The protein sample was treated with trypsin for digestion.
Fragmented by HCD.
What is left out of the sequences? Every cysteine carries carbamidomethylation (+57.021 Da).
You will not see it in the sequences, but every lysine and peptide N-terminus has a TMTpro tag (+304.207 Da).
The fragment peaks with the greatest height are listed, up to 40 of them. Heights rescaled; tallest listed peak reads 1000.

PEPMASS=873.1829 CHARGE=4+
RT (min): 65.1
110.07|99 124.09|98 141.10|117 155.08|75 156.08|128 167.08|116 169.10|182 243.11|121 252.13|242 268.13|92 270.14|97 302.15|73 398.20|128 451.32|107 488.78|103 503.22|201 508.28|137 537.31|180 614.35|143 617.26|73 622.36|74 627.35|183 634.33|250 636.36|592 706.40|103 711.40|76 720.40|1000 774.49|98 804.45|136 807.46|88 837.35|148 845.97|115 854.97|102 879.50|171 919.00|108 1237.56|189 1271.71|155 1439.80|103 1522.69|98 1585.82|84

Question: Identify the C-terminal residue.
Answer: Residue: histidine (H).

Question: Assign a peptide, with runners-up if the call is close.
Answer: RPSYAPPPTPAPATQMPSTPGFVGYNPYSH - 99%

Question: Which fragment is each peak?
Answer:
110.07 imm(H)
141.10 int. AP-CO
155.08 int. PG
156.08 y1
169.10 int. AP
243.11 y2
252.13 int. TPA-H2O
270.14 int. TPA
302.15 int. PGF
398.20 int. PATQ
488.78 b6^2
503.22 y4
537.31 b7^2
617.26 y5
627.35 b9-H2O^2
636.36 b9^2
711.40 b11-H2O^2
720.40 b11^2
804.45 b13^2
837.35 y7
845.97 b14-H2O^2
854.97 b14^2
879.50 b5
919.00 b15^2
1237.56 y11
1271.71 b9
1439.80 b11
1522.69 y14

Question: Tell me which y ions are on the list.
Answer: y1, y2, y4, y5, y7, y11 and y14.

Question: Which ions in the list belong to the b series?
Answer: b5, b6, b7, b9, b11, b13, b14 and b15.

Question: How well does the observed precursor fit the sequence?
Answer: Calculation gives m/z 873.1860, hence an error of -3.5 ppm.